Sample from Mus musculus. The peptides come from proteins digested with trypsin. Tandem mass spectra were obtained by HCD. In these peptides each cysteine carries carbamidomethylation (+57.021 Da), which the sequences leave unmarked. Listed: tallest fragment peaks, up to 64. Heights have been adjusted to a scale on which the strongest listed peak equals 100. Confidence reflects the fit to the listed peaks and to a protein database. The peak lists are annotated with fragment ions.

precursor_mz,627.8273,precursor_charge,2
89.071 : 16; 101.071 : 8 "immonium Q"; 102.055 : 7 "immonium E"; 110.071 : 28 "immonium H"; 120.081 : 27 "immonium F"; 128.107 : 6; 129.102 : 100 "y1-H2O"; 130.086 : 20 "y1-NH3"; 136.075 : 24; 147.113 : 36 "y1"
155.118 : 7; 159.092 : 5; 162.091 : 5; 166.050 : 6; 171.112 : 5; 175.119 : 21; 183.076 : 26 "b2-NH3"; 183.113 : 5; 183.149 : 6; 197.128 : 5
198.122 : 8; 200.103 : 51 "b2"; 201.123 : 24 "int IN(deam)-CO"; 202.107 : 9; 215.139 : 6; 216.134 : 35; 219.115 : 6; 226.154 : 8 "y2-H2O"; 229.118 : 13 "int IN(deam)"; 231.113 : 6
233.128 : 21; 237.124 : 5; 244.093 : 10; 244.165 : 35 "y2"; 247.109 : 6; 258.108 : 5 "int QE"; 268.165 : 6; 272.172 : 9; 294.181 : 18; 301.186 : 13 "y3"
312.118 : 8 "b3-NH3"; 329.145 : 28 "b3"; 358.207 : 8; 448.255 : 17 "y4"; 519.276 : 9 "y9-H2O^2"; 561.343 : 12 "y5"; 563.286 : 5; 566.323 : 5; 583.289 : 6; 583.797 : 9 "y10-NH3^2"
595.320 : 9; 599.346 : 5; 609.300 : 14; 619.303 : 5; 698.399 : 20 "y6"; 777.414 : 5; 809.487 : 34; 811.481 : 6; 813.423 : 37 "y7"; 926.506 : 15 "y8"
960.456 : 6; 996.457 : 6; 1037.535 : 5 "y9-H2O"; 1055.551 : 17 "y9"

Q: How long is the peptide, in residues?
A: A total of 11 residues.

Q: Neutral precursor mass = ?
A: It comes to 1253.640 Da, via (m/z − 1.00728) × 2.

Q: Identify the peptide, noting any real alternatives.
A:
1. AQEIN(deam)HLFGPK	99%

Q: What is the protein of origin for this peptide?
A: Aspartoacylase (Aspa, Q8R3P0), residues 92 to 102.